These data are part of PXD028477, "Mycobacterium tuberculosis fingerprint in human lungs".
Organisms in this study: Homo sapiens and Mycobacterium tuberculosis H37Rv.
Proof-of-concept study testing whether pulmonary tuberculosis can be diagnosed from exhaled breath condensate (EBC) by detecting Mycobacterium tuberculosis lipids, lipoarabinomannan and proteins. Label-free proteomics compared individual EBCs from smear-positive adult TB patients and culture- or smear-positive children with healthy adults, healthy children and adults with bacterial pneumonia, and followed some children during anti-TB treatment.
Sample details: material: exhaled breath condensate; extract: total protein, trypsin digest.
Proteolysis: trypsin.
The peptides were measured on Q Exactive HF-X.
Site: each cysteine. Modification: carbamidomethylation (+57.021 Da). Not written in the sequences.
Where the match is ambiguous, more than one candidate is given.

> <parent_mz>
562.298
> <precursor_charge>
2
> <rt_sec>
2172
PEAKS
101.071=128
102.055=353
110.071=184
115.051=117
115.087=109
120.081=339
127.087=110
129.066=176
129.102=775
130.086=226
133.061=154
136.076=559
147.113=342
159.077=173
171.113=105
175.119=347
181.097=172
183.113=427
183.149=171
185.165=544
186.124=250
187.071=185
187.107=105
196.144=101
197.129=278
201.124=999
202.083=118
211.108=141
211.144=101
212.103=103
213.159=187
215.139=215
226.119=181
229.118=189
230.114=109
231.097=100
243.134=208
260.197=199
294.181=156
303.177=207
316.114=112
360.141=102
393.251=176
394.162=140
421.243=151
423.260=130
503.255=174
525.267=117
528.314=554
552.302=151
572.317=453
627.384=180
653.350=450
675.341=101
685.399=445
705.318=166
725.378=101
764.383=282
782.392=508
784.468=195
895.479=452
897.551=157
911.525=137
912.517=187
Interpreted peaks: a(1) 102.06 | y(1)-H2O 129.10 | y(1)-NH3 130.09 | imm Y 136.08 | y(1) 147.11 | a(2) 201.12 | b(2)-H2O 211.11 | b(2) 229.12 | y(2) 260.20 | internal ETE 360.14 | internal TEY 394.16 | y(3) 423.26 | y(4) 552.30 | y(5) 653.35 | y(6)-H2O 764.38 | y(6) 782.39 | y(7) 895.48
Candidate: EVLETEYLK, probability 0.99
Mods: none
Formula: C51H82N10O18
Calculated monoisotopic mass: 1122.5809 Da
Matched intensity: 39%
Source protein: Sulfite reductase [ferredoxin] (sir, P9WJ03)
Taxon: Mycobacterium tuberculosis
Neutral mass: 1122.581 Da
Residues the ladder does not order: E1-V2
Likely interfering peptide: EPIVISNVPR [z=2] - y(1) 175.12 | y(5) 572.32 | y(6) 685.40 | y(7) 784.47 | y(8) 897.55